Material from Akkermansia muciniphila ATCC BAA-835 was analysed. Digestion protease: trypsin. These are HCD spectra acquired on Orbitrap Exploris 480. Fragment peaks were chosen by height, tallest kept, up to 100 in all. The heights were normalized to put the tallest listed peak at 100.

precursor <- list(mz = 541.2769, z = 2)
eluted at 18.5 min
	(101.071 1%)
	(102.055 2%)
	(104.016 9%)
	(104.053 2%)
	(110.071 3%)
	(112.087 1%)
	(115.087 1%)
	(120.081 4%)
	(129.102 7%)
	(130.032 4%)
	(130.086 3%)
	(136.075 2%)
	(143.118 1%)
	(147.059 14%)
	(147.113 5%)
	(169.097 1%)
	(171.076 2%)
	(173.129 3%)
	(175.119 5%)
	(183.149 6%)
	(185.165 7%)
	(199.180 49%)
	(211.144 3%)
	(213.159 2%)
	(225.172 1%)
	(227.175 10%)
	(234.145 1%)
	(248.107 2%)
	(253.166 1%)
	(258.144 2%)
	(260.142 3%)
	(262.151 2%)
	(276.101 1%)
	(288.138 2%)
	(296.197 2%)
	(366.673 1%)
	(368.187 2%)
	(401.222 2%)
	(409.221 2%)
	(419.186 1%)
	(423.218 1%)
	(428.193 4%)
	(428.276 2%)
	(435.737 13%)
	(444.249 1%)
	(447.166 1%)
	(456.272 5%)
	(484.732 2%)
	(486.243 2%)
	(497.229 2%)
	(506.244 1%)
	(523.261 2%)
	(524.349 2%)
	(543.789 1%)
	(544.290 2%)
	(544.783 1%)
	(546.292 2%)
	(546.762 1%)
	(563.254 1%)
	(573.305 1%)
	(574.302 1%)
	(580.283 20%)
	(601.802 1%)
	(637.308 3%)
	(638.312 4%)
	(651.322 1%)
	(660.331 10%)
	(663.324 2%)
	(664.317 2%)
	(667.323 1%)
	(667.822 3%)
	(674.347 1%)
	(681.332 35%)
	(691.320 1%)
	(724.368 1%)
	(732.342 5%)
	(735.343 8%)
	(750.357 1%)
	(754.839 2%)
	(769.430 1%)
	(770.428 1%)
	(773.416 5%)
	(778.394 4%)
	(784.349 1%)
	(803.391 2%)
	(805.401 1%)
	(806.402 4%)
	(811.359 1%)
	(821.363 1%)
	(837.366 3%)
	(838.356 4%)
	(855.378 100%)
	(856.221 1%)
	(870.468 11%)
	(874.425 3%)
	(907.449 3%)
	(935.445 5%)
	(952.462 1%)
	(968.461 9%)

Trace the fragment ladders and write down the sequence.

Precursor neutral mass is 1080.539 Da (m/z 541.2769, charge state 2+).

Start at 19.018 (water plus a proton) and follow the y series from the C-terminus:
y1 175.119: +156.101 = R
y2 262.151: +87.032 = S
y3 409.221: +147.070 = F
y4 523.261: +114.040 = N
y5 580.283: +57.022 = G
y6 681.332: +101.049 = T
y(n) 855.378: +174.046 = a gap that may be A + C, or S + S (this step gives no order)
y(n) 968.461: +113.083 = L/I
Beyond the last y ion, up to the whole peptide (MH+): 113.09 = L/I

The b ions, taken from the N-terminus, build up from a proton (1.007):
b2 227.175: +226.168 = a mass that would fit L/I + L/I
b(n) 401.222: +174.047 = a gap that may be A + C, or S + S (this step gives no order)

Putting the steps together: LL[174.047]TGNFSR. This is not a full sequence. L = Leu or Ile.

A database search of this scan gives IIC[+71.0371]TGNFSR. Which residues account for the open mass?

C[+71.0371] accounts for the 174.047 gap (calc. 174.046).
The whole peptide comes to 1080.539 Da, against 1080.539 measured.

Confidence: strong
Fragment assignments: 112.087 is imm R-17; 120.081 is imm F; 175.119 is y1; 199.180 is a2; 227.175 is b2; 248.107 is int C[+71.0371]T-28; 260.142 is int IC[+71.0371]-28; 262.151 is y2; 276.101 is int C[+71.0371]T; 288.138 is int IC[+71.0371]; 401.222 is b3; 409.221 is y3; 419.186 is y7-18^2; 428.193 is y7^2; 447.166 is int C[+71.0371]TGN; 484.732 is y8^2; 523.261 is y4; 563.254 is y5-17; 580.283 is y5; 663.324 is y6-18; 681.332 is y6; 837.366 is y7-18; 838.356 is y7-17; 855.378 is y7; 968.461 is y8